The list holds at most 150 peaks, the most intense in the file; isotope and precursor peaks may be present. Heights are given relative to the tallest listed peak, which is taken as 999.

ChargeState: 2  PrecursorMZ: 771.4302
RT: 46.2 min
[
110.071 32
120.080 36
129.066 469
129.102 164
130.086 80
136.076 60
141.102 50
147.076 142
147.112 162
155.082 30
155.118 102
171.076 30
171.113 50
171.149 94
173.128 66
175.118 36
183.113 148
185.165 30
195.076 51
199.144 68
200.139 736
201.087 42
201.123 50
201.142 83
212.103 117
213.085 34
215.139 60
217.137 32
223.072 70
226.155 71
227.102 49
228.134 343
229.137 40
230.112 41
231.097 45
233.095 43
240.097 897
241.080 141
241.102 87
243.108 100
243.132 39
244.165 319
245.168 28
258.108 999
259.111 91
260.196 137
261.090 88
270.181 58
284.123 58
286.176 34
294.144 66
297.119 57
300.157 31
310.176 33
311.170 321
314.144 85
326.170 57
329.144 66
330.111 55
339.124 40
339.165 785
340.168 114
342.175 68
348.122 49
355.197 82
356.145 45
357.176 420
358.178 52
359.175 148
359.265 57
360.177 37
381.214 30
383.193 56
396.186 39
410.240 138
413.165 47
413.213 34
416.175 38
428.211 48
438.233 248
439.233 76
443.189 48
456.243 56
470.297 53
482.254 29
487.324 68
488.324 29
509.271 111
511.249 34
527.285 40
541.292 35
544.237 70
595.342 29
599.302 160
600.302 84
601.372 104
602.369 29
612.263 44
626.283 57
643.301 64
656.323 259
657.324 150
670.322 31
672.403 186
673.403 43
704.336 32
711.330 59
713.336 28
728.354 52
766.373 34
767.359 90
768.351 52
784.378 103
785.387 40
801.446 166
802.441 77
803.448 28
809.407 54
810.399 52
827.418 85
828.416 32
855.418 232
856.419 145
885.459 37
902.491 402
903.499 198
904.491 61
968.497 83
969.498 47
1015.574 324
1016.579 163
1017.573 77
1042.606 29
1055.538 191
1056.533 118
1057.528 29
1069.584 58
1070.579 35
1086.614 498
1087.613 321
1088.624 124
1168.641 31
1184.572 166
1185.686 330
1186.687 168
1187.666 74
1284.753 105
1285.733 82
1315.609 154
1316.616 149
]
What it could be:
#1 EQVVALTEANQVLK (very high)
Modifications: none; Theoretical neutral mass: 1540.8461 Da; Error: -0.1 ppm; Bond coverage: 12 of 13; From protein: Golgin A3 (GOLGA3, A0A8C0PBI3); Species: Canis lupus; Order taken from the database: E1-Q2
Assigned peaks:
y1 147.112
y2 260.196
y3 359.265
y4 487.324
y5 601.372
y6 672.403
y7 801.446
y8 902.491
y9 1015.574
y10 1086.614
y11 1185.686
y12 1284.753
b2 258.108
b3 357.176
b4 456.243
b5 527.285
b10 1055.538
y1-H2O 129.102
y1-NH3 130.086
y4-NH3 470.297
y8-NH3 885.459
y10-NH3 1069.584
b2-H2O 240.097
b2-NH3 241.080
b3-H2O 339.165
b4-H2O 438.233
b5-H2O 509.271
a2 230.112
internal VA 171.113
internal VV-CO 171.149
internal VV 199.144
internal EA 201.087
internal TE-H2O 213.085
internal LT 215.139
internal TE 231.097
internal NQ 243.108
internal VVA 270.181
internal ALT 286.176
internal ANQ 314.144
internal NQV 342.175
internal ANQV 413.213
internal TEAN 416.175
internal EANQ 443.189
b2-H2O isotope 241.102
b2 isotope 259.111
b3-H2O isotope 340.168
b3 isotope 358.178
b4-H2O isotope 439.233
y4 isotope 488.324
y6 isotope 673.403
y8 isotope 903.499
y9 isotope 1016.579
b10 isotope 1056.533
b10 2nd isotope 1057.528
y10-NH3 isotope 1070.579
y10 isotope 1087.613
y10 2nd isotope 1088.624
y11 isotope 1186.687
Probably mixed in: NLMESLAQGPEEPK/2 at m/z 771.88, with b2 228.134, y2 244.165, b3 359.175, y5 599.302, y6 656.323, y7 784.378, y8 855.418, y11 1184.572, y12 1315.609

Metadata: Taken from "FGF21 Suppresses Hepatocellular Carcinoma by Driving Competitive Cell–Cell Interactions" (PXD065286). Species sampled: Canis lupus familiaris. The study asks how oncogenic hepatocytes trigger cell competition through FGF21, and whether S-nitrosylation of ASK1 drives this. This proteomics run maps S-nitrosylated cysteines on FLAG-tagged canine ASK1 from MDCK cells after tetracycline-induced Scrib knockdown. The sample: strain: MDCK; material: cells; genotype: FLAG-tagged ASK1 stable expression with tetracycline-inducible Scrib shRNA; extract: biotin switch, anti-FLAG immunoprecipitation of ASK1, trypsin digest. The enzyme used for digestion was trypsin. The instrument in this experiment was Q Exactive.